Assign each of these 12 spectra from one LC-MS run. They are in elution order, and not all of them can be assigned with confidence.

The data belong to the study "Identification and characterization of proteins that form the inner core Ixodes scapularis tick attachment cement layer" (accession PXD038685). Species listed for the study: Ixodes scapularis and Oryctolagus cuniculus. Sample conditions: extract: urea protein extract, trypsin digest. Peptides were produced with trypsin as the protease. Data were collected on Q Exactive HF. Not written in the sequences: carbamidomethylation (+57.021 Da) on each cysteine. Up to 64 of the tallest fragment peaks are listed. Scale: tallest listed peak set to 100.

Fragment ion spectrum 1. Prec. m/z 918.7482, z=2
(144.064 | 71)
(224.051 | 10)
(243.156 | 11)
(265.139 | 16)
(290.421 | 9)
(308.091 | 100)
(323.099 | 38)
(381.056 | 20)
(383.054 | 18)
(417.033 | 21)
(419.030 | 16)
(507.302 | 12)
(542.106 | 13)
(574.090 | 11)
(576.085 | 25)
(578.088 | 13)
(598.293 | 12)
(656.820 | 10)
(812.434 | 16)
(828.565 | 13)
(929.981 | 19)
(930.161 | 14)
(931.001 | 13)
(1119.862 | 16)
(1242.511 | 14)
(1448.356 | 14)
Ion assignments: -
Interpretation: no confident match

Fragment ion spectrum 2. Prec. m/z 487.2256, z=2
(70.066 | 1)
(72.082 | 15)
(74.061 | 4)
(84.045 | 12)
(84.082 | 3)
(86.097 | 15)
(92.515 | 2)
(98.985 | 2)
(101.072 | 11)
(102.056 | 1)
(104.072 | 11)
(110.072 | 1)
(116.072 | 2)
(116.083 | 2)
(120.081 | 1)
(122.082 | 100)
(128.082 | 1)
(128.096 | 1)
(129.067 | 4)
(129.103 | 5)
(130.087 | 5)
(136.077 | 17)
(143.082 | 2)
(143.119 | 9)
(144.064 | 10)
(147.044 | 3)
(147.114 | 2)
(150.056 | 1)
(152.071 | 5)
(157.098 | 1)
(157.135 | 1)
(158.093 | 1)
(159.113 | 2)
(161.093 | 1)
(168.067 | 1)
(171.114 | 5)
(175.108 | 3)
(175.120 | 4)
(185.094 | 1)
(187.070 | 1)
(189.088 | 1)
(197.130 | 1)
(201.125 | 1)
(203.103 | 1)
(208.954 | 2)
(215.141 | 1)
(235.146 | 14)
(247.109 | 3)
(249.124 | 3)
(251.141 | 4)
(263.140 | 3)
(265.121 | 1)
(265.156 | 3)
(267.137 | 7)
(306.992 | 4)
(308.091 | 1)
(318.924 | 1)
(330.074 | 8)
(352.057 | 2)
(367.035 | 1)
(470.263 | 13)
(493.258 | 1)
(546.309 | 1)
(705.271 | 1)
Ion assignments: -
Interpretation: no peptide assigned

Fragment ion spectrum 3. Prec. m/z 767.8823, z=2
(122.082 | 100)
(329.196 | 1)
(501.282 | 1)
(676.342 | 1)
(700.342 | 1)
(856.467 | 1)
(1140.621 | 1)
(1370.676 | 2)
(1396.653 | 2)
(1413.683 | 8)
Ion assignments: -
Interpretation: no peptide assigned

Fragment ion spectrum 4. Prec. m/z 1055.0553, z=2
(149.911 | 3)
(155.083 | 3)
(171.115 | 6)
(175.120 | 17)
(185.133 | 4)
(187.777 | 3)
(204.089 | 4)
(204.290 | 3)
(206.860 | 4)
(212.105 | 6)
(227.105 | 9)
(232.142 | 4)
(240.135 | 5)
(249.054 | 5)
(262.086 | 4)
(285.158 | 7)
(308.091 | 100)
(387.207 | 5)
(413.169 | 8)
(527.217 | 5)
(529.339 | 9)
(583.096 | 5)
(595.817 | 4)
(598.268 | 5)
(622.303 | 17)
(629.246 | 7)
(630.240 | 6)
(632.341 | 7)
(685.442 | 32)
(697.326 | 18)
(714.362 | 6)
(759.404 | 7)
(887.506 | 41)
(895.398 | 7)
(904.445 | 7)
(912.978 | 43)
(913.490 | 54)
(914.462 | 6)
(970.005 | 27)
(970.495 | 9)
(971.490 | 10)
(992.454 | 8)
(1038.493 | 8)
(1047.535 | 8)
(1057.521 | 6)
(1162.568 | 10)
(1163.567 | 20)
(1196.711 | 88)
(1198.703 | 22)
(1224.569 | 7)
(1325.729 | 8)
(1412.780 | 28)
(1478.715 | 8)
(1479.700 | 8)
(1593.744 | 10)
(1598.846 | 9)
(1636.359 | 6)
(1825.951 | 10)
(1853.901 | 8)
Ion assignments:
m/z 529.339: y5
m/z 685.442: y6
m/z 887.506: y8
m/z 1196.711: y11
m/z 1412.780: y13
m/z 1598.846: y15
m/z 912.978: y17++
m/z 970.005: y18++
m/z 171.115: b2
m/z 285.158: b3
m/z 697.326: b7
m/z 895.398: b9-H2O
m/z 992.454: b10-H2O
m/z 212.105: internal NP
m/z 227.105: internal PE
m/z 413.169: internal PEGE
m/z 629.246: internal PEGESE
Interpretation: AVNPEGESEPLVSDRPTLAK
Confidence in the match: good

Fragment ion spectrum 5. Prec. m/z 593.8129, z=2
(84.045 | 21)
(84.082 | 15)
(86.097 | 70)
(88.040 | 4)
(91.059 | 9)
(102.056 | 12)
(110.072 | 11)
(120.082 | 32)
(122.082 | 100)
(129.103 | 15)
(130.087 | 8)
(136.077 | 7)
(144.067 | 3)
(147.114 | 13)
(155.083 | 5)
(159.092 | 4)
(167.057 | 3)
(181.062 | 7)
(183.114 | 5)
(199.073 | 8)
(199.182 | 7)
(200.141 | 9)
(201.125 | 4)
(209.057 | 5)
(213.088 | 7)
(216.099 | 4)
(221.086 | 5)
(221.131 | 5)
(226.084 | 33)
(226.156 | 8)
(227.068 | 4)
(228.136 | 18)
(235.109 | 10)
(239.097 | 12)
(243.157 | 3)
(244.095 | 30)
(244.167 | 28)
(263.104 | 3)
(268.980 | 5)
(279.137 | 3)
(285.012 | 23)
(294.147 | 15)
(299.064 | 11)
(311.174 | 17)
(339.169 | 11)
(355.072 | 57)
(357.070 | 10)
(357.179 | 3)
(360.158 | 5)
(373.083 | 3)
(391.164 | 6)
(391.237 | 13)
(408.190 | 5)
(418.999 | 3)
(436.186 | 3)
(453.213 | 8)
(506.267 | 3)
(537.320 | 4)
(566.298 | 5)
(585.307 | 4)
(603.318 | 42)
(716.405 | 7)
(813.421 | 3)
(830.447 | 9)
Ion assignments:
m/z 147.114: y1
m/z 244.167: y2
m/z 391.237: y3
m/z 453.213: b4
m/z 566.298: b5
m/z 129.103: y1-H2O
m/z 130.087: y1-NH3
m/z 226.156: y2-H2O
m/z 603.318: y5-H2O
m/z 716.405: y6-H2O
m/z 199.073: b2-H2O
m/z 339.169: b6-H2O++
m/z 102.056: a1
m/z 84.045: immonium E-H2O
m/z 84.082: immonium K-NH3
m/z 86.097: immonium L/I
m/z 110.072: immonium H
m/z 120.082: immonium F
Interpretation: ESVHLETFPK
Confidence in the match: fair

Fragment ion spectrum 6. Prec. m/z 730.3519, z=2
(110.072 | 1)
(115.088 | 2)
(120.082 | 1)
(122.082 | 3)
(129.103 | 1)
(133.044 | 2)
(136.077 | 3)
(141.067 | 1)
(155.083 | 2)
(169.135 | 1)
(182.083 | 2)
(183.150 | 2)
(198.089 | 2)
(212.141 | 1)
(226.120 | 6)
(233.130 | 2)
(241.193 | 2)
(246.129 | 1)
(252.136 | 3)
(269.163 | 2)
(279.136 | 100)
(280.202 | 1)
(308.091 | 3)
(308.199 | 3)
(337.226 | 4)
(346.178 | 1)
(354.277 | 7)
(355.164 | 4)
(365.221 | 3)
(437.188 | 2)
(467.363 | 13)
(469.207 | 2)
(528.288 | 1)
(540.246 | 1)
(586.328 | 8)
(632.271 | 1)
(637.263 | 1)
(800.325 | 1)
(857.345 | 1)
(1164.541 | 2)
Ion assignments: -
Interpretation: no confident match

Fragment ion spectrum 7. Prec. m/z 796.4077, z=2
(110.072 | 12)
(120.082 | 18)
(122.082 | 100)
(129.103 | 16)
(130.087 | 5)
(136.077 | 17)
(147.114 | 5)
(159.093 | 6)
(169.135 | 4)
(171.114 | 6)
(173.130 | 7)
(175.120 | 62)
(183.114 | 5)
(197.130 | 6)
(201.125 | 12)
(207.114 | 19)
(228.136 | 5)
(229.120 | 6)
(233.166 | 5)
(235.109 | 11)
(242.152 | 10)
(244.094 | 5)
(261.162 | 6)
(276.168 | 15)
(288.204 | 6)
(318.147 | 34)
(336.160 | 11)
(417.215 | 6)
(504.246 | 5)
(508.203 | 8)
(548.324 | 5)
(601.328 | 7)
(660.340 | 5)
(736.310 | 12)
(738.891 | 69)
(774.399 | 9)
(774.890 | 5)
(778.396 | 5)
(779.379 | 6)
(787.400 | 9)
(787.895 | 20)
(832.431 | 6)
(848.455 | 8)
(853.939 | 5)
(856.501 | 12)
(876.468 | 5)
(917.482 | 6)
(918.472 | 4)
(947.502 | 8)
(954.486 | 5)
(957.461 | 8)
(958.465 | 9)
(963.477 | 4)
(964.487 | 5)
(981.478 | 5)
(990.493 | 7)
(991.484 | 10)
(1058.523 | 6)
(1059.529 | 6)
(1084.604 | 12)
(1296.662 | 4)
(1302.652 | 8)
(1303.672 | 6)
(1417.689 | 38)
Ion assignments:
m/z 175.120: y1
m/z 417.215: b4
m/z 504.246: b5
m/z 660.340: b6
m/z 1302.652: b13
m/z 1417.689: b14
m/z 787.400: prec-H2O++
m/z 787.895: prec-NH3++
Interpretation: MATLSRGDASGRVDR
Confidence in the match: tentative

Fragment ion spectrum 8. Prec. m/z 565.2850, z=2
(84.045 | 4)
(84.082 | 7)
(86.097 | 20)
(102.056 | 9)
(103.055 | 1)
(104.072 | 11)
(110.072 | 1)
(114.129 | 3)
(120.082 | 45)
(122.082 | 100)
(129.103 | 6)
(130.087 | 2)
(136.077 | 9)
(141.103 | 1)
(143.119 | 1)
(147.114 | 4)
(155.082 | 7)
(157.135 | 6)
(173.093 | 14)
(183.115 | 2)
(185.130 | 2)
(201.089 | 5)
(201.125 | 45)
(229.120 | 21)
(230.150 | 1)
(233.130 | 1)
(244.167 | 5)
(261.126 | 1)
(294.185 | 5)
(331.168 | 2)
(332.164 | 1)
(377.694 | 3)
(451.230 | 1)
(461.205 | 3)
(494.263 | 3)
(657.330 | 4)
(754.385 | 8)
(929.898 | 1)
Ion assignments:
m/z 147.114: y1
m/z 294.185: y2
m/z 494.263: y4
m/z 657.330: y5
m/z 754.385: y6
m/z 377.694: y6++
m/z 451.230: y7++
m/z 229.120: b2
m/z 129.103: y1-H2O
m/z 130.087: y1-NH3
m/z 201.125: a2
m/z 173.093: internal AE-CO
m/z 201.089: internal AE
m/z 233.130: internal PY-CO
m/z 261.126: internal PY
m/z 332.164: internal PYA
m/z 461.205: internal PYAE
m/z 84.045: immonium E-H2O
m/z 84.082: immonium K-NH3
m/z 86.097: immonium L/I
m/z 102.056: immonium E
m/z 120.082: immonium F
m/z 136.077: immonium Y
Interpretation: DLFPYAEFK
Confidence in the match: good

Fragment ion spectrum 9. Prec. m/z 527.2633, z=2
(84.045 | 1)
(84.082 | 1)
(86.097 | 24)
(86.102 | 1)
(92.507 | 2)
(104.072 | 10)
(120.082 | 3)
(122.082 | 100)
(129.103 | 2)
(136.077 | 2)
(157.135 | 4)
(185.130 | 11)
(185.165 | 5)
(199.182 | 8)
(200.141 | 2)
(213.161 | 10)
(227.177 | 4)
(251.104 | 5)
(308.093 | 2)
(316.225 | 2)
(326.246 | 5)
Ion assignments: -
Interpretation: no peptide assigned

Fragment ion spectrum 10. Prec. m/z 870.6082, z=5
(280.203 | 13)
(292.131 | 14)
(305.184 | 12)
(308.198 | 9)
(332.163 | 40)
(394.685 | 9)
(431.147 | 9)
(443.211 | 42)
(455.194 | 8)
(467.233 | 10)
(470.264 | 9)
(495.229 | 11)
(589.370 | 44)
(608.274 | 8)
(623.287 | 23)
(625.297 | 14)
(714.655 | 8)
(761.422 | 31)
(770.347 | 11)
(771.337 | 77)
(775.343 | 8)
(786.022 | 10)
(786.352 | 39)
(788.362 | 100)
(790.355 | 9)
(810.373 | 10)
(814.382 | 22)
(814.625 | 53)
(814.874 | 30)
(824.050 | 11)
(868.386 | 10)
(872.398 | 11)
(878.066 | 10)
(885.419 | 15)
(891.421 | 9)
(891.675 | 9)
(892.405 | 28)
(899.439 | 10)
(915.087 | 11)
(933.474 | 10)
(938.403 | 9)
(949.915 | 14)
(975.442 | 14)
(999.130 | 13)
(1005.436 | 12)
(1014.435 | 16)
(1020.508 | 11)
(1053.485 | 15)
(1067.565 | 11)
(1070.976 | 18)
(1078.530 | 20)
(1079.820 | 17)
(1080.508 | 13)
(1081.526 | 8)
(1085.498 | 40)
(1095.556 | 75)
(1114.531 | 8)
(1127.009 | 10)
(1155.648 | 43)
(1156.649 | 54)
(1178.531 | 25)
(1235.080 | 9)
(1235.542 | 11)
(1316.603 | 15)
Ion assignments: -
Interpretation: unassigned

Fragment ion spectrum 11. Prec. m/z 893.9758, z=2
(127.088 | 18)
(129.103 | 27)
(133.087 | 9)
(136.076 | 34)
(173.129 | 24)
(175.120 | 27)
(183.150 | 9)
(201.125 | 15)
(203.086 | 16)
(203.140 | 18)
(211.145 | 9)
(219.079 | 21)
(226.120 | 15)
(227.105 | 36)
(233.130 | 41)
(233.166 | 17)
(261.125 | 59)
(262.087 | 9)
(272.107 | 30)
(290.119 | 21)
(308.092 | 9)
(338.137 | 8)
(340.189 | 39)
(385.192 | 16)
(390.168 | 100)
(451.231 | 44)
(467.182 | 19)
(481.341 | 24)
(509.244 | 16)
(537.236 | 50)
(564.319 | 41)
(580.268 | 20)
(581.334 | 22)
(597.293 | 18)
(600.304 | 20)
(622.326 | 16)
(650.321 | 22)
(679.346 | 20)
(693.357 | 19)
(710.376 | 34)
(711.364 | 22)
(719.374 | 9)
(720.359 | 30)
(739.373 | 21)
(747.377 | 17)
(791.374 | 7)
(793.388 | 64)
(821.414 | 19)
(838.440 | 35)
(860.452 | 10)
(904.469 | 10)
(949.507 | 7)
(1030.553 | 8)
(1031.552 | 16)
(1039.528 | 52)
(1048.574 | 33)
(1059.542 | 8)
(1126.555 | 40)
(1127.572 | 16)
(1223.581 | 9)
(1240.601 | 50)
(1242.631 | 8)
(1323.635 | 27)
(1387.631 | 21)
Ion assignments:
m/z 203.140: y2
m/z 739.373: y6
m/z 949.507: y8
m/z 597.293: b5
m/z 710.376: b6
m/z 838.440: b7
m/z 1048.574: b9
m/z 338.137: b3-NH3
m/z 467.182: b4-NH3
m/z 580.268: b5-NH3
m/z 693.357: b6-NH3
m/z 821.414: b7-NH3
m/z 1030.553: b9-H2O
m/z 1031.552: b9-NH3
m/z 340.189: internal PEL
m/z 390.168: internal PYE
m/z 537.236: internal PYEF
m/z 581.334: internal PELLQ
m/z 600.304: internal PLPYE
m/z 650.321: internal PYEFI
m/z 747.377: internal PLPYEF
m/z 136.076: immonium Y
Interpretation: QEPELLQPLPYEFIA
Confidence in the match: good

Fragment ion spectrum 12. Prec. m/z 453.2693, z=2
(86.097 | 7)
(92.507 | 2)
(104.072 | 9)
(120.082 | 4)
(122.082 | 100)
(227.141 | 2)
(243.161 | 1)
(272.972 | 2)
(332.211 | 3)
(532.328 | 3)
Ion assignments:
m/z 532.328: y4
m/z 227.141: b2
m/z 86.097: immonium L/I
m/z 120.082: immonium F
Interpretation: (+42.01)-ALFPLFR
Confidence in the match: tentative